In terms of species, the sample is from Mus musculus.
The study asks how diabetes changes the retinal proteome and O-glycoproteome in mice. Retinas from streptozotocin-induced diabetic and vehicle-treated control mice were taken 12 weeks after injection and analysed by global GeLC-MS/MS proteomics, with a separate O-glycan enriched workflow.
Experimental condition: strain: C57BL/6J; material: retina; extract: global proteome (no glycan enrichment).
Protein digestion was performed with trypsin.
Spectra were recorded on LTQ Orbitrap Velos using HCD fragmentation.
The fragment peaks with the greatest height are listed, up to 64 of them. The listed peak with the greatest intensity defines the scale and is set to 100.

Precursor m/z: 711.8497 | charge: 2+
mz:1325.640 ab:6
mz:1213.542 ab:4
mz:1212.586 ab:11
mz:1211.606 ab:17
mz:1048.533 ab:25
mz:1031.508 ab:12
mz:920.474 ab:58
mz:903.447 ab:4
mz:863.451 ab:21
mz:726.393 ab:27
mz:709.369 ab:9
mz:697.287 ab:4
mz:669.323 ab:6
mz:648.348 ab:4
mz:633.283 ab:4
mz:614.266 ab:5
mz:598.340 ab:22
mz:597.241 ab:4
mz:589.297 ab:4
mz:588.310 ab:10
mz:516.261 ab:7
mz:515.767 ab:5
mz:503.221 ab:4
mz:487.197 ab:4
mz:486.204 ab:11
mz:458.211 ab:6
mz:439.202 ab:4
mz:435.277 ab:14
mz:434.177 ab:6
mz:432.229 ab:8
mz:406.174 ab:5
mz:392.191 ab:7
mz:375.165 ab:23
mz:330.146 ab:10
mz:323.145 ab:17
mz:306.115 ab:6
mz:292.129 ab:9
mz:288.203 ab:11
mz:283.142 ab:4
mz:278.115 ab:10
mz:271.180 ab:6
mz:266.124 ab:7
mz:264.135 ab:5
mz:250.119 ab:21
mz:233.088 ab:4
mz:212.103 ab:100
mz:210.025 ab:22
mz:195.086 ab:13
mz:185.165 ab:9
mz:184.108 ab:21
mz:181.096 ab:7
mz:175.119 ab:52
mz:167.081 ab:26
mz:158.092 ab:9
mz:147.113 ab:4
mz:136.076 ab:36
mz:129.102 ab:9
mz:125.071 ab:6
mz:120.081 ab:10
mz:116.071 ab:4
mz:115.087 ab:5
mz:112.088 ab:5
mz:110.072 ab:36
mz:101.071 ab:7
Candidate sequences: {"PNYQGHQYFLR": "secure, 99%"}
Chemical formula: C66H91N19O17; Precursor mass error: +0.6 ppm; Share of listed intensity explained: 73%; Bond coverage: 9 of 10; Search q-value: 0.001; Precursor neutral mass: 1421.685 Da; Order not shown by the fragments: Y8-F9
Identified fragments: 175.119 -> y1, 288.203 -> y2, 598.340 -> y4, 726.393 -> y5, 863.451 -> y6, 432.229 -> y6 2+, 920.474 -> y7, 1048.533 -> y8, 1211.606 -> y9, 1325.640 -> y10, 212.103 -> b2, 375.165 -> b3, 503.221 -> b4, 158.092 -> y1-NH3, 271.180 -> y2-NH3, 709.369 -> y5-NH3, 903.447 -> y7-NH3, 1031.508 -> y8-NH3, 516.261 -> y8-NH3 2+, 184.108 -> a2, 195.086 -> GH internal, 250.119 -> NY-CO internal, 264.135 -> YQ-CO internal, 266.124 -> HQ internal, 278.115 -> NY internal, 292.129 -> YQ internal, 323.145 -> QGH internal, 406.174 -> NYQ internal, 101.071 -> Q immonium, 110.072 -> H immonium, 112.088 -> R-NH3 immonium, 120.081 -> F immonium, 136.076 -> Y immonium